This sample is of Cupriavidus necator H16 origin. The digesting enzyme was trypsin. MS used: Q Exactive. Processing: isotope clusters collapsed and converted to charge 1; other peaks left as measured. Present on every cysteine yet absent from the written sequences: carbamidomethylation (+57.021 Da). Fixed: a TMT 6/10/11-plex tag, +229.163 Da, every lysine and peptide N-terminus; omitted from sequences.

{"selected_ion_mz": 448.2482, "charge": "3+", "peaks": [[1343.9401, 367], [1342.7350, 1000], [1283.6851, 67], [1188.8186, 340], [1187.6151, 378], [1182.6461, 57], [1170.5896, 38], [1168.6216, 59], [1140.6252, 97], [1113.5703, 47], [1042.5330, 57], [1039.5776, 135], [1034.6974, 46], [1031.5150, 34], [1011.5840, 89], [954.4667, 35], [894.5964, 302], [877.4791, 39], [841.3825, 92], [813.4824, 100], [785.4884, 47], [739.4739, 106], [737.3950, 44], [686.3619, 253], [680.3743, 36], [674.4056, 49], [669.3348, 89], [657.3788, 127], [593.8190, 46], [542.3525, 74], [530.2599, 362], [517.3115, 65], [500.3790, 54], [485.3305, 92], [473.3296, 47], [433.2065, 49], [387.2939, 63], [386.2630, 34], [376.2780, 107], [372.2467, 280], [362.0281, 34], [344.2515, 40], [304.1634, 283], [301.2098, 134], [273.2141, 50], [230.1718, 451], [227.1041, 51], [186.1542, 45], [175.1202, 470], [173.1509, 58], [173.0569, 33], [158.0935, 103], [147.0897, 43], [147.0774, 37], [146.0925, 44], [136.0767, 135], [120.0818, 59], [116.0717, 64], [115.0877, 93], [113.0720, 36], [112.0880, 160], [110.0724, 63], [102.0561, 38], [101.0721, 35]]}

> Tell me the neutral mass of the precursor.
In daltons, 1341.723, from (m/z − 1.00728) × 3.

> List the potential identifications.
AALGDRPEER (99%)

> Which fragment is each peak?
immonium E at 102.0561; immonium R-17 at 112.0880; y1-17 at 158.0935; y1 at 175.1202; tag ion at 230.1718; a1 at 273.2141; b1 at 301.2098; y2 at 304.1634; a2 at 344.2515; b2 at 372.2467; y3 at 433.2065; b3 at 485.3305; y4 at 530.2599; b4 at 542.3525; b5 at 657.3788; y5-17 at 669.3348; y5 at 686.3619; a6 at 785.4884; b6 at 813.4824; y7-17 at 841.3825; y8-17 at 954.4667; a8 at 1011.5840; b8 at 1039.5776; y9 at 1042.5330; a9 at 1140.6252; b9 at 1168.6216; precursor at 1342.7350

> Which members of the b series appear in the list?
b1, b2, b3, b4, b5, b6, b8 and b9.